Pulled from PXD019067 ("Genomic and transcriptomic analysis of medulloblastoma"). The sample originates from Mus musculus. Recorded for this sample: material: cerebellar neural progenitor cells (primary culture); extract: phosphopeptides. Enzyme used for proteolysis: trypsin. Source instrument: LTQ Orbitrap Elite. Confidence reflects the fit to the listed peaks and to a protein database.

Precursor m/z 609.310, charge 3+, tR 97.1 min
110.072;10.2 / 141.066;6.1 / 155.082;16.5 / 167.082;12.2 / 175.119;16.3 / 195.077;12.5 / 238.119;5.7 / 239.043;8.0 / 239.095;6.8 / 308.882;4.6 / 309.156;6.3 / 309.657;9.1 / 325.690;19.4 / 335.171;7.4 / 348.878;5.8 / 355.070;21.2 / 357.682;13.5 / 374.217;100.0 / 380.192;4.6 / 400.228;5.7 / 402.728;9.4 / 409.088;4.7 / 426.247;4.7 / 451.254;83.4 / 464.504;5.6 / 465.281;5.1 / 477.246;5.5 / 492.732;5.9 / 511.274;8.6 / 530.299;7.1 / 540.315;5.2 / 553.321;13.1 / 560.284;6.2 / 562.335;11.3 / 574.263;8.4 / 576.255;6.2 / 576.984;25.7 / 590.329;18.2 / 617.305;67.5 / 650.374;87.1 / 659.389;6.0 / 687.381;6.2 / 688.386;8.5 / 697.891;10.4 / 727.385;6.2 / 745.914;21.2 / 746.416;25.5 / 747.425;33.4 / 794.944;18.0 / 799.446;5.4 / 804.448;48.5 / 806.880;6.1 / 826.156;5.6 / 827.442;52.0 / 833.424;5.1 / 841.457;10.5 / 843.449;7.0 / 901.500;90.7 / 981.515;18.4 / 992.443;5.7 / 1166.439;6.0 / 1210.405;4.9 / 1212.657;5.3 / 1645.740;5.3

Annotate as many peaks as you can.
m/z 175.119: y(1) +R
m/z 553.321: y(5)
m/z 650.374: y(6) +P
m/z 325.690: y(6)++
m/z 747.425: y(7) +P
m/z 374.217: y(7)++
m/z 804.448: y(8) +G
m/z 402.728: y(8)++
m/z 901.500: y(9) +P
m/z 451.254: y(9)++
m/z 745.914: y(15)++
m/z 239.043: b(2) +AS[+79.9663]
m/z 141.066: b(2)-H3PO4
m/z 238.119: b(3)-H3PO4
m/z 335.171: b(4)-H3PO4
m/z 560.284: b(6)-H3PO4
m/z 617.305: b(7)-H3PO4
m/z 827.442: b(9)-H3PO4
m/z 981.515: b(11)-H3PO4
m/z 155.082: GP internal
m/z 309.156: GPPG internal
m/z 380.192: PPQG internal
m/z 477.246: PPPQG internal
m/z 590.329: PPQGPL internal
m/z 110.072: immonium H
m/z 746.416: y(15)++ isotope

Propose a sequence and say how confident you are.
AS[+79.9663]PPPQGPLPGPPGALHR, probability 99%

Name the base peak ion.
The ion y(7)++ accounts for m/z 374.217: the last 7 residues (PPGALHR), charge 2+.